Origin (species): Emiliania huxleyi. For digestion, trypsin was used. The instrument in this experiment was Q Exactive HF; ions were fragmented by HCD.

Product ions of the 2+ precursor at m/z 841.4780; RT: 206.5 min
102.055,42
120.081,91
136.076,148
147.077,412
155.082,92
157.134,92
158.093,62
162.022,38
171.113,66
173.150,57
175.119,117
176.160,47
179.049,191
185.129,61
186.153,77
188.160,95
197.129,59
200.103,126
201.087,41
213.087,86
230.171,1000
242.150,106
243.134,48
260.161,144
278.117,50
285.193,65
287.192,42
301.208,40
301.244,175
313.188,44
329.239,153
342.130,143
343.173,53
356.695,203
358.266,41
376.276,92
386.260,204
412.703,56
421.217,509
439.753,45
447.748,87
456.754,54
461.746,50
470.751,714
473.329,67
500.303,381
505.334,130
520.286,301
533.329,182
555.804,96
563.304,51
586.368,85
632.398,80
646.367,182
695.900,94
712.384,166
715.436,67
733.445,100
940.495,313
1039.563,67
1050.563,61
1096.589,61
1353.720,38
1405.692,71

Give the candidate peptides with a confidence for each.
[TMT6plex]-VGFVTYAELLNAR
Match probability: 99%
Runners-up: none close

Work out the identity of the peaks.
- 175.119: y1
- 586.368: y5
- 1050.563: y9
- 1353.720: y12
- 329.239: b1
- 386.260: b2
- 533.329: b3
- 632.398: b4
- 733.445: b5
- 1096.589: b8
- 158.093: y1-NH3
- 343.173: y3-NH3
- 715.436: b5-H2O
- 301.244: a1
- 358.266: a2
- 505.334: a3
- 102.055: immonium E
- 120.081: immonium F
- 136.076: immonium Y
- 230.171: cleaved tag

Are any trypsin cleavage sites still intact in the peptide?
No, none.

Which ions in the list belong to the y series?
y1, y5, y9 and y12.

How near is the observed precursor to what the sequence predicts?
Referenced to the computed m/z of 841.4774, the error is +0.7 ppm.